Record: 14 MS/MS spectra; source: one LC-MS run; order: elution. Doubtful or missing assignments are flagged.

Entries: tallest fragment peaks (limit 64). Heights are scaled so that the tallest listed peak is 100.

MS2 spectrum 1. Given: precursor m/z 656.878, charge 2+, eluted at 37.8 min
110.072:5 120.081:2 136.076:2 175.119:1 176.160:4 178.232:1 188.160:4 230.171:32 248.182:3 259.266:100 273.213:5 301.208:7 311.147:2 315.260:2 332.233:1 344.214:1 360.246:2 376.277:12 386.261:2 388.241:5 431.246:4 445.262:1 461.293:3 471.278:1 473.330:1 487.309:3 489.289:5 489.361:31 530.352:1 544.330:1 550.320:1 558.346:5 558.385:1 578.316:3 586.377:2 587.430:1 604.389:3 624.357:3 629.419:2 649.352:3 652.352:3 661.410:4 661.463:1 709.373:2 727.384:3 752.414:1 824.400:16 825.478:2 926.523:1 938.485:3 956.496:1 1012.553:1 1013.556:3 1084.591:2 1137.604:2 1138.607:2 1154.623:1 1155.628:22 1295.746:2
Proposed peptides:
1. [TMT6plex]-ASTYGN[Deamidated]LK[TMT6plex] - 99%
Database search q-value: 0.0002
From protein: Phosphoenolpyruvate-protein phosphotransferase (ptsI, P08838)
Species: Bacillus subtilis
Annotation:
y1+	376.28
y2+	489.36
y3+	604.39
y4+	661.41
y7+	1012.55
b1+	301.21
b2+	388.24
b3+	489.29
b4+	652.35
b5+	709.37
b6+	824.40
y3-H2O+	586.38
b3-H2O+	471.28
a1+	273.21
a2+	360.25
a3+	461.29
a4+	624.36
Y immonium	136.08
tag ion	230.17

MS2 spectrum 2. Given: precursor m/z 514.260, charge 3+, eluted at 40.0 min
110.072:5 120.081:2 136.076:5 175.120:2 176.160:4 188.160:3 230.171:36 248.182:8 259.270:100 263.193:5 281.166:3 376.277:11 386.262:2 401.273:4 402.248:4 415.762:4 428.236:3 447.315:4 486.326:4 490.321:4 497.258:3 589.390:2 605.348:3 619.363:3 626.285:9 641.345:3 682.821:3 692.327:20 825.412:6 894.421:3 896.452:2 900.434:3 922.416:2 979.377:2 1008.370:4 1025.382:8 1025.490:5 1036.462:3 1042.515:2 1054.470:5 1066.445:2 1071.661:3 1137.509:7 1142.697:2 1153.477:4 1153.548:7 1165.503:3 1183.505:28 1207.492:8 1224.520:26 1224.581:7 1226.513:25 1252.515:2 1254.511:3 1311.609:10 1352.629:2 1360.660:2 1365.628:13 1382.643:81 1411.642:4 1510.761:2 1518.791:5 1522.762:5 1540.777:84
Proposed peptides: unknown

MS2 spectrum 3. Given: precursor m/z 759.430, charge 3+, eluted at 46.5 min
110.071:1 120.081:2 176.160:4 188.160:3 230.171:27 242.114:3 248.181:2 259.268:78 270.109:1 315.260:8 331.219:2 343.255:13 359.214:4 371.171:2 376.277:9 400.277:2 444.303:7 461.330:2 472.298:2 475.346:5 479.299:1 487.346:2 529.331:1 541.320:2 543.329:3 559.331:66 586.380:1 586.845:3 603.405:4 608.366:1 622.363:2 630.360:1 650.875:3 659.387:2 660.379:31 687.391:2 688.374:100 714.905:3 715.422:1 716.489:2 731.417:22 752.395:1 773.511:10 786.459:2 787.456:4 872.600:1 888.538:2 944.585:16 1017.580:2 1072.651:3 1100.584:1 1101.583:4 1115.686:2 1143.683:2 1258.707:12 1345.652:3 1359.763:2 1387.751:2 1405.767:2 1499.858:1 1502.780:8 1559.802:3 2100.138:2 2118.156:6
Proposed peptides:
1. [TMT6plex]-EIK[TMT6plex]DQADEN[Deamidated]GIQVK[TMT6plex] as its M+1 isotope - 90%
From protein: Ribosomal silencing factor RsfS (rsfS, P54457)
Species: Bacillus subtilis
Annotation:
y1+	376.28
y2+	475.35
y3+	603.41
y4+	716.49
y5+	773.51
y6+	888.54
y7+	1017.58
b1+	359.21
b2+	472.30
b4+	944.59
b5+	1072.65
b6+	1143.68
b7+	1258.71
b8+	1387.75
b9+	1502.78
b10+	1559.80
y3-NH3+	586.38
a1+	331.22
a2+	444.30
a6+	1115.69
a8+	1359.76
tag ion	230.17

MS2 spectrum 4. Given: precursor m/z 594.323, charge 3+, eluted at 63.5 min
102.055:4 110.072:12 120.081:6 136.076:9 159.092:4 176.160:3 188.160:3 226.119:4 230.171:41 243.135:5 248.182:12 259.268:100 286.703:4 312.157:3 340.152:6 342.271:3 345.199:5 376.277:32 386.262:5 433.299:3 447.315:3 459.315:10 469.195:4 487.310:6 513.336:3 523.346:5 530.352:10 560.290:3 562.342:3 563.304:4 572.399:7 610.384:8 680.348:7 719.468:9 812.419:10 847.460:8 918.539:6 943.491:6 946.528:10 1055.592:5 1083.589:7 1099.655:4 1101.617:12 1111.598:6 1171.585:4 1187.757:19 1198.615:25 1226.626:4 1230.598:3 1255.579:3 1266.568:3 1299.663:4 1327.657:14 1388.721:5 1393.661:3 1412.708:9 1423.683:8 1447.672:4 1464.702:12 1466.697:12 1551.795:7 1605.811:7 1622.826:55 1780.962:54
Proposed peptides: not identified

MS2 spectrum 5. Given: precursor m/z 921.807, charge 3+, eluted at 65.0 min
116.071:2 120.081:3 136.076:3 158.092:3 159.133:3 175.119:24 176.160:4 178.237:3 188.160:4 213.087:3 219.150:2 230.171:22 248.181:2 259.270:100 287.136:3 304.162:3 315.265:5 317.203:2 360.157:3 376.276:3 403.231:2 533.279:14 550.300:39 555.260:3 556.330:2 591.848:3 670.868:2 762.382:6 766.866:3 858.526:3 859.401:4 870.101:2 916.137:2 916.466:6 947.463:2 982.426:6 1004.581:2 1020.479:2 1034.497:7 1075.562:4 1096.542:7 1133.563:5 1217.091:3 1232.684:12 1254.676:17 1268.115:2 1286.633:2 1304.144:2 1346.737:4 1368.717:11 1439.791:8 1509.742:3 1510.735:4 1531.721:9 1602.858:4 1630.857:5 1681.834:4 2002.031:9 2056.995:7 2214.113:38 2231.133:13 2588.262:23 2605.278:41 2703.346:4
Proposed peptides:
1. [TMT6plex]-STDK[TMT6plex]NIDNVYVSANPDFVER and a sodium ion in place of a proton (+21.982 Da), position not fixed by the fragments - 90%
From protein: Probable spore germination lipoprotein YhcN (yhcN, P54598)
Species: Bacillus subtilis
Annotation:
y1+	175.12
y2+	304.16
y3+	403.23
y4+	550.30
y6+	762.38
y8+	947.46
y9+	1034.50
y10+	1133.56
y13+	1509.74
y17+	2231.13
b1+	317.20
b3+	533.28
b5+	1004.58
b7+	1254.68
b8+	1368.72
b10+	1630.86
b14+	2002.03
b16+	2214.11
y1-NH3+	158.09
y2-NH3+	287.14
y7-NH3+	859.40
b19-NH3++	1286.63
a10+	1602.86
precursor-NH3+++	916.14
int. PD	213.09
int. PDF	360.16
F immonium	120.08
Y immonium	136.08
tag ion	230.17
precursor-NH3+++ M+1	916.47
y13+ M+1	1510.74

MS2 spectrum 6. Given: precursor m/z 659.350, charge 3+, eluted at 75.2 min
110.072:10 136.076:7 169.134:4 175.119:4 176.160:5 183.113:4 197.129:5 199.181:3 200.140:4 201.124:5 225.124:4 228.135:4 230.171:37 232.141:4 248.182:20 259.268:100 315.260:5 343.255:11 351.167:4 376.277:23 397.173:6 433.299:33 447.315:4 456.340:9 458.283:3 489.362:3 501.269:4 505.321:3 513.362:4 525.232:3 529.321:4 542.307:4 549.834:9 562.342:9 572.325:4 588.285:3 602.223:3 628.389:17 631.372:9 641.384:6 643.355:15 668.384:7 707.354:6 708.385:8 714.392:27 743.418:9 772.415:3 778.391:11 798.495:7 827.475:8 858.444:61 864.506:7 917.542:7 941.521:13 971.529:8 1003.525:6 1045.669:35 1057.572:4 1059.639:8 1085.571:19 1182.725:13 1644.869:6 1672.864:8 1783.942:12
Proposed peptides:
1. [TMT6plex]-ILGDN[Deamidated]DINIATM[Oxidation]QVGR - 99%
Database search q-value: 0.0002
From protein: D-3-phosphoglycerate dehydrogenase (serA, P35136)
Species: Bacillus subtilis
Annotation:
y1+	175.12
y2+	232.14
y6+	707.35
y7+	778.39
b1+	343.26
b2+	456.34
b3+	513.36
b4+	628.39
b5+	743.42
b6+	858.44
b7+	971.53
b8+	1085.57
y5-CH4SO+	542.31
y6-CH4SO+	643.36
y7-CH4SO+	714.39
y8-CH4SO+	827.48
y9-CH4SO+	941.52
a1+	315.26
a8+	1057.57
tag ion	230.17

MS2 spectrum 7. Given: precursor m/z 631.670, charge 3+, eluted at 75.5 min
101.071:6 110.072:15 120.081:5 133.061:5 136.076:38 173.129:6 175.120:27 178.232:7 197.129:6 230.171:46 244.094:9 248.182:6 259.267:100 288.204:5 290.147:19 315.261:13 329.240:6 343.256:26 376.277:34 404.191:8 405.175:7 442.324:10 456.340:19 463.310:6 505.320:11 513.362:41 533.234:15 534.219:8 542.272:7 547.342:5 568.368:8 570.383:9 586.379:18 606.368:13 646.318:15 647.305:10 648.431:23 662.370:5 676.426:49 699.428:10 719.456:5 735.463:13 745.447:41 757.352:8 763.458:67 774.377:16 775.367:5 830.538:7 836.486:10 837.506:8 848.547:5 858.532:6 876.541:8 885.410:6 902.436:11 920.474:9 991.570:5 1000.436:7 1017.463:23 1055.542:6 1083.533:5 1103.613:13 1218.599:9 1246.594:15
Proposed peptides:
1. [TMT6plex]-LLGYSIN[Deamidated]QQIENDR - 99%
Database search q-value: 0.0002
From protein: Global transcriptional regulator CodY (codY, P39779)
Species: Bacillus subtilis
Annotation:
y1+	175.12
y2+	290.15
y3+	404.19
y4+	533.23
y5+	646.32
y6+	774.38
y7+	902.44
y8+	1017.46
b1+	343.26
b2+	456.34
b3+	513.36
b4+	676.43
b5+	763.46
b6+	876.54
b7+	991.57
y6-NH3+	757.35
y7-NH3+	885.41
y8-NH3+	1000.44
b5-H2O+	745.45
b6-H2O+	858.53
a1+	315.26
a4+	648.43
a5+	735.46
a6+	848.55
int. N[Deamidated]Q	244.09
Q immonium	101.07
Y immonium	136.08
tag ion	230.17

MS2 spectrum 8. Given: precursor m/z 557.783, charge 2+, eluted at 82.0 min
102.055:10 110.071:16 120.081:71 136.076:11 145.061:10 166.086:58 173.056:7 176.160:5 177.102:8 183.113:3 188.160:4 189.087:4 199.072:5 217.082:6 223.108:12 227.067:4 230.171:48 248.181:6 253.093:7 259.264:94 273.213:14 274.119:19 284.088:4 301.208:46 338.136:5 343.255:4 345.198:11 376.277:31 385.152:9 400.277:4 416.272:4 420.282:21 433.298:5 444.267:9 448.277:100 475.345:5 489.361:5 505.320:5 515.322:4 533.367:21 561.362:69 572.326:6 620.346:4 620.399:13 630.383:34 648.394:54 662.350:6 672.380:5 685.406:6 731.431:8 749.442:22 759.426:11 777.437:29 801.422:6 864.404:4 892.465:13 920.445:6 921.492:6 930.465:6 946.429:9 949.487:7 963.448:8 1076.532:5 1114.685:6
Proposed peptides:
1. [TMT6plex]-AFLSEN[Deamidated]GF - 99%
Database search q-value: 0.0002
From protein: Riboflavin synthase (ribE, P16440)
Species: Bacillus subtilis
Annotation:
y1+	166.09
y2+	223.11
y3+	338.14
b1+	301.21
b2+	448.28
b3+	561.36
b4+	648.39
b5+	777.44
b6+	892.47
b7+	949.49
b4-H2O+	630.38
b5-H2O+	759.43
a1+	273.21
a2+	420.28
a3+	533.37
a4+	620.40
a5+	749.44
a7+	921.49
int. N[Deamidated]G-CO	145.06
int. N[Deamidated]G	173.06
int. SE-CO	189.09
int. SE-H2O	199.07
int. SE	217.08
E immonium	102.06
F immonium	120.08
tag ion	230.17

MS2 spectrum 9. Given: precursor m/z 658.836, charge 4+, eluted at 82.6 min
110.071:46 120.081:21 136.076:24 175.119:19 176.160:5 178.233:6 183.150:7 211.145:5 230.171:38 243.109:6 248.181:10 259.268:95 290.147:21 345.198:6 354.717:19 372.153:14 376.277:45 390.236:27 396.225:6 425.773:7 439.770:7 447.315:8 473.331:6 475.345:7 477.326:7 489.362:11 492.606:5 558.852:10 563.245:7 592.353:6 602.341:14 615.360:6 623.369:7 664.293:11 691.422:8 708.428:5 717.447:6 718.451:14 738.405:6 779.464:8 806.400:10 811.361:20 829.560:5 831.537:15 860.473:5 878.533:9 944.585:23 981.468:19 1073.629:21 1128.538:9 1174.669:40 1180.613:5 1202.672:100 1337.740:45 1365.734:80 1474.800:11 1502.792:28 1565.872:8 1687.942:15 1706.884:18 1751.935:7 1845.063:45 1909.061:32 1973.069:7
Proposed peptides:
1. [TMT6plex]-LEK[TMT6plex]DEEYHFGIFTASDDR as its M+2 isotope - 99%
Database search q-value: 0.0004
From protein: Probable N-acetyltransferase YjcK (yjcK, O31633)
Species: Bacillus subtilis
Annotation:
y1+	175.12
y2+	290.15
y5+	563.25
y6+	664.29
y7+	811.36
y9+	981.47
y10+	1128.54
b3+	829.56
b4+	944.59
b5+	1073.63
b6+	1202.67
b7+	1365.73
b8+	1502.79
b10+	1706.88
a6+	1174.67
a7+	1337.74
a8+	1474.80
int. EK[TMT6plex]D	602.34
H immonium	110.07
F immonium	120.08
Y immonium	136.08
tag ion	230.17

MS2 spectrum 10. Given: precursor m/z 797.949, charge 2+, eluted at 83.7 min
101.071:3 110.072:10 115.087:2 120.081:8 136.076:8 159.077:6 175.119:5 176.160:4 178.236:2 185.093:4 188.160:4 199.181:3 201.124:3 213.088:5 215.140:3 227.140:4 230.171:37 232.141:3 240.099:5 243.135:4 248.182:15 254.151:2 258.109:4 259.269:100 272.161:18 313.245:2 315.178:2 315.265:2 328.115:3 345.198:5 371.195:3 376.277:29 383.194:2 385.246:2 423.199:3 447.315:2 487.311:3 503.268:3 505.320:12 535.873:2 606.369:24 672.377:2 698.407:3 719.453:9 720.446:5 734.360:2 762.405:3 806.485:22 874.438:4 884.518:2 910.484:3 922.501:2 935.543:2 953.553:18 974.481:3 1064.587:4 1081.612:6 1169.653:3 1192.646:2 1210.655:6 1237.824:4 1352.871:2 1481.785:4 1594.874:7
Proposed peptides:
1. TGLIEQFSLTEK[TMT6plex] - 99%
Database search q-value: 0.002
From protein: DNA gyrase subunit A (gyrA, P05653)
Species: Bacillus subtilis
Annotation:
y1+	376.28
y2+	505.32
y3+	606.37
y4+	719.45
y5+	806.49
y6+	953.55
y7+	1081.61
y8+	1210.66
b2+	159.08
b3+	272.16
b4+	385.25
y2-H2O+	487.31
y6-H2O+	935.54
y7-NH3+	1064.59
y8-H2O+	1192.65
b3-H2O+	254.15
int. IEQ	371.20
Q immonium	101.07
F immonium	120.08
tag ion	230.17

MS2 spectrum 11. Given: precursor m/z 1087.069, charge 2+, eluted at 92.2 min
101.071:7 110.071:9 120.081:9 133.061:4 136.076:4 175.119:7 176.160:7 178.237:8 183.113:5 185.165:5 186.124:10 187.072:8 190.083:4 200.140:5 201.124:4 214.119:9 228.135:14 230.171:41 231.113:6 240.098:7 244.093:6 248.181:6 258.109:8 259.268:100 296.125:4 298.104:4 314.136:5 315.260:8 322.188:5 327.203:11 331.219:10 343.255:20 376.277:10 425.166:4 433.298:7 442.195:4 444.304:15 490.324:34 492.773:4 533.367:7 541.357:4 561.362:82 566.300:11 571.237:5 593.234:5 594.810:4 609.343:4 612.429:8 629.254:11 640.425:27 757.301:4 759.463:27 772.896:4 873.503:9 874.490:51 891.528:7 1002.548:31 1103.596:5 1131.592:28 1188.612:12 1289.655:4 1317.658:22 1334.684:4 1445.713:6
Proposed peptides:
1. [TMT6plex]-IFAPTDQEGEQVINVIGN - 99%
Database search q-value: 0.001
From protein: DNA-directed RNA polymerase subunit beta (rpoB, P37870)
Species: Bacillus subtilis
Annotation:
y1+	133.06
y2+	190.08
b1+	343.26
b2+	490.32
b3+	561.36
b5+	759.46
b6+	874.49
b7+	1002.55
b8+	1131.59
b9+	1188.61
b10+	1317.66
b11+	1445.71
a1+	315.26
a3+	533.37
a8+	1103.60
a10+	1289.66
int. NV-CO	186.12
int. EG	187.07
int. QV-CO	200.14
int. NV	214.12
int. QV	228.14
int. QE-H2O	240.10
int. DQ	244.09
int. QE	258.11
int. PTD-H2O	296.13
int. PTD	314.14
int. VIN	327.20
int. PTDQ	442.20
int. PTDQE	571.24
Q immonium	101.07
F immonium	120.08
tag ion	230.17

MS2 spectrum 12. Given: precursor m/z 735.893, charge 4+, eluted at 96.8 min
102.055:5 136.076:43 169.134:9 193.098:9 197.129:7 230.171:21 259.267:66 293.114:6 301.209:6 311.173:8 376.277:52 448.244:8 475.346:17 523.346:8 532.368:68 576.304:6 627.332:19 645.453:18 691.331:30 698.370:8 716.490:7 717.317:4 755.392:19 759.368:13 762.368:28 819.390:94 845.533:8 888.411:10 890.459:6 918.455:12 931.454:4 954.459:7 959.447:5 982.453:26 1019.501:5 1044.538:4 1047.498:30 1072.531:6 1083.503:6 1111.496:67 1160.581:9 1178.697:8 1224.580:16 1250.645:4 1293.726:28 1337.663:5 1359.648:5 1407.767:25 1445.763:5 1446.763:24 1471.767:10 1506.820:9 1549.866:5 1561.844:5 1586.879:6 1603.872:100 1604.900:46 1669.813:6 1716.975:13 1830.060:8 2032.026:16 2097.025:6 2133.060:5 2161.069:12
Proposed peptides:
1. [TMT6plex]-AM[Oxidation]QDAGYEIIPVNPTIDEALGVK[TMT6plex] and a sodium ion in place of a proton (+21.982 Da), position not fixed by the fragments - 90%
From protein: Uncharacterized protein YneT (yneT, Q45065)
Species: Bacillus subtilis
Annotation:
y1+	376.28
y2+	475.35
y3+	532.37
y4+	645.45
y5+	716.49
y6+	845.53
y10+	1293.73
y11+	1407.77
y14+	1716.98
y15+	1830.06
b1+	301.21
b2+	448.24
b3+	576.30
b4+	691.33
b5+	762.37
b6+	819.39
b7+	982.45
b8+	1111.50
b9+	1224.58
b10+	1337.66
y13-NH3+	1586.88
b4-CH4SO+	627.33
b5-CH4SO+	698.37
b6-CH4SO+	755.39
b7-CH4SO+	918.46
b8-CH4SO+	1047.50
b9-CH4SO+	1160.58
b17-CH4SO+	2032.03
b18-CH4SO+	2161.07
a7+	954.46
a8+	1083.50
int. PV-CO	169.13
int. PV	197.13
int. YE	293.11
int. PVN	311.17
E immonium	102.06
Y immonium	136.08
tag ion	230.17

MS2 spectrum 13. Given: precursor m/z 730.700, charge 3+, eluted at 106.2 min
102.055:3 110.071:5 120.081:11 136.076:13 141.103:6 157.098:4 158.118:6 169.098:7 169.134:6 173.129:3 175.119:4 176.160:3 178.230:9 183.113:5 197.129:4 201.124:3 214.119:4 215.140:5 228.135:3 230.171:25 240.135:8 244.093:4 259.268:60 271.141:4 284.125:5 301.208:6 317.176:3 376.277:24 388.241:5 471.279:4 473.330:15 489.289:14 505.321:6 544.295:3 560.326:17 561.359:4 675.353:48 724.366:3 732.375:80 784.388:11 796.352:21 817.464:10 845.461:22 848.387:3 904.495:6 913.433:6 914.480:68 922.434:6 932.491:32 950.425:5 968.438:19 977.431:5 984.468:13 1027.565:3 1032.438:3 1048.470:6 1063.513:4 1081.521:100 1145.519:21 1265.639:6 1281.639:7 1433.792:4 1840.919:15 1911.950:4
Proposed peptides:
1. [TMT6plex]-ASTADGLSIPAETFLDAM[Oxidation]L plus a sodium ion in place of a proton (+21.982 Da), site not determined - 90%
From protein: Uncharacterized protein YjaZ (yjaZ, O31596)
Species: Bacillus subtilis
Annotation:
y7+	848.39
y8+	977.43
y9+	1048.47
y10+	1145.52
b1+	301.21
b2+	388.24
b3+	489.29
b4+	560.33
b5+	675.35
b6+	732.38
b7+	845.46
b8+	932.49
b16+	1840.92
b17+	1911.95
y2-CH4SO+	215.14
y7-CH4SO+	784.39
y8-CH4SO+	913.43
y9-CH4SO+	984.47
y10-CH4SO+	1081.52
y12-CH4SO+	1281.64
b3-H2O+	471.28
b8-H2O+	914.48
b9-H2O+	1027.57
a7+	817.46
a8+	904.50
int. PA-CO	141.10
int. PA	169.10
int. LS-CO	173.13
int. LS-H2O	183.11
int. LS	201.12
int. ADG	244.09
E immonium	102.06
F immonium	120.08
tag ion	230.17

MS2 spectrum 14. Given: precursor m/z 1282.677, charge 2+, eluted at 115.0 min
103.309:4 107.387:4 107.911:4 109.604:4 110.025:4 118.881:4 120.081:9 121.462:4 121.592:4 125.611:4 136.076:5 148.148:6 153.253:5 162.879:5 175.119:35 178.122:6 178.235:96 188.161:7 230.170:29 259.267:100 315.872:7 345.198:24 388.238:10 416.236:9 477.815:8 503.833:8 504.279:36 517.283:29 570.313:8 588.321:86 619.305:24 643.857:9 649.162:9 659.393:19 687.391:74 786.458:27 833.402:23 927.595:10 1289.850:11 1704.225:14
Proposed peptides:
1. [TMT6plex]-DATAVVLGGYAVVGIDVDDTLDR as its M+1 isotope - 90%
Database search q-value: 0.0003
From protein: Probable spore germination lipoprotein YlaJ (ylaJ, O07634)
Species: Bacillus subtilis
Annotation:
y1+	175.12
y4+	504.28
y5+	619.31
y7+	833.40
b1+	345.20
b2+	416.24
b3+	517.28
b4+	588.32
b5+	687.39
b6+	786.46
b4-H2O+	570.31
a2+	388.24
a5+	659.39
Y immonium	136.08
tag ion	230.17

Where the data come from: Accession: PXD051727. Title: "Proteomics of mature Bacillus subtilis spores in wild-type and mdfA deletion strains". Taxon: Bacillus subtilis PY79. Experimental condition: strain: PY79; material: mature spores; extract: high pH reversed-phase peptide fraction; fraction: 3. The proteins had been digested by trypsin. Measurements were performed with Orbitrap Fusion as the instrument.